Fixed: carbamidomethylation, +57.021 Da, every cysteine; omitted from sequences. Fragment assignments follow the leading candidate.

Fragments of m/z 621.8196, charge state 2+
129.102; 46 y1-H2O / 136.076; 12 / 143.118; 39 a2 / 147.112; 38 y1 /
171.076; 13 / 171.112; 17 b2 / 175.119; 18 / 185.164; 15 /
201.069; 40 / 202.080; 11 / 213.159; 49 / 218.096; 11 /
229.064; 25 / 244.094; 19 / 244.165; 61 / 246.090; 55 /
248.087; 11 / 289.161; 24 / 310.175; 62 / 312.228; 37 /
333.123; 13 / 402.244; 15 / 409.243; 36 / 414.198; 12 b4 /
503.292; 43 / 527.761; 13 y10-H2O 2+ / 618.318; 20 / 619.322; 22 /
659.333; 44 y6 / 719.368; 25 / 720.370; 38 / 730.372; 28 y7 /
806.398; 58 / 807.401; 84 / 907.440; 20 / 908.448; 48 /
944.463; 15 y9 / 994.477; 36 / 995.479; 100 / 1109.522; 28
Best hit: AVQDVAPEATNK, probability 0.99
PTMs: none
Precursor error: -0.4 ppm
Intensity explained: 19%
Bond coverage: 6 of 11
Neutral mass: 1241.625 Da
Stretches of unproven order: A1-V2, P7-N11

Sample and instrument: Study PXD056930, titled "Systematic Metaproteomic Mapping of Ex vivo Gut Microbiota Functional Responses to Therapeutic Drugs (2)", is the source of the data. Sample details: organism: human gut metagenome; material: feces (ex vivo cultured gut microbiota). Peptides were produced with trypsin as the protease. Setup: Orbitrap Exploris 480, HCD.